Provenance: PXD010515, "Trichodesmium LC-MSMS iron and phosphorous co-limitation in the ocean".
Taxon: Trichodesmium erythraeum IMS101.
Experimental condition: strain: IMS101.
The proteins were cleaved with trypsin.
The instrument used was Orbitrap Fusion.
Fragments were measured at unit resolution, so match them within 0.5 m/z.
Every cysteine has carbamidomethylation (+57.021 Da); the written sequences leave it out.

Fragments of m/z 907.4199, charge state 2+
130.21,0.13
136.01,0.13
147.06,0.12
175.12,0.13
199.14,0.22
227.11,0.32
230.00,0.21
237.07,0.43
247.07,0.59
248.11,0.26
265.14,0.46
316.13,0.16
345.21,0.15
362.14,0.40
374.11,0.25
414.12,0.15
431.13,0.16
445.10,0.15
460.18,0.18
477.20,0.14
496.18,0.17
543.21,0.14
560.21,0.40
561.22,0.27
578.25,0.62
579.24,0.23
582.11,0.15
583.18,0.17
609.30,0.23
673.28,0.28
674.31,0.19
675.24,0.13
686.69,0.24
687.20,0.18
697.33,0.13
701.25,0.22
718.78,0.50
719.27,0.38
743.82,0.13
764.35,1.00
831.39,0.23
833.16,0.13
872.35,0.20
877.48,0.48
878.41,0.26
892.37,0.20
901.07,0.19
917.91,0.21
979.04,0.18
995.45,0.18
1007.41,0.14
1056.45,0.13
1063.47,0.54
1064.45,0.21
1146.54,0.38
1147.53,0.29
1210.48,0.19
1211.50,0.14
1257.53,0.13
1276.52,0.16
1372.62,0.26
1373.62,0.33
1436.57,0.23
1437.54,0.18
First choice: YTLPEM(+15.99)GELWTDNTK
Chance of being right: 0.99
Modifications: oxidation on M6; Calculated mass: 1812.8240 Da; Mass error: +0.7 ppm; Protein: Adenylosuccinate lyase (Tery_4169, Q10X49); Position in protein: 5-19; Organism: Trichodesmium erythraeum; Precursor neutral mass: 1812.825 Da
Identified fragments: 147.06 y1, 237.07 a2, 247.07 b2-H2O, 248.11 y2, 265.14 b2, 345.21 y3-NH3, 362.14 y3, 460.18 y4-NH3, 477.20 y4, 560.21 y5-H2O, 578.25 y5, 579.24 y5 iso1, 718.78 y12 2+, 764.35 y6, 877.48 y7, 878.41 y7 iso1, 1063.47 y9, 1064.45 y9 iso1, 1210.48 y10, 1211.50 y10 iso1, 1436.57 y12, 1437.54 y12 iso1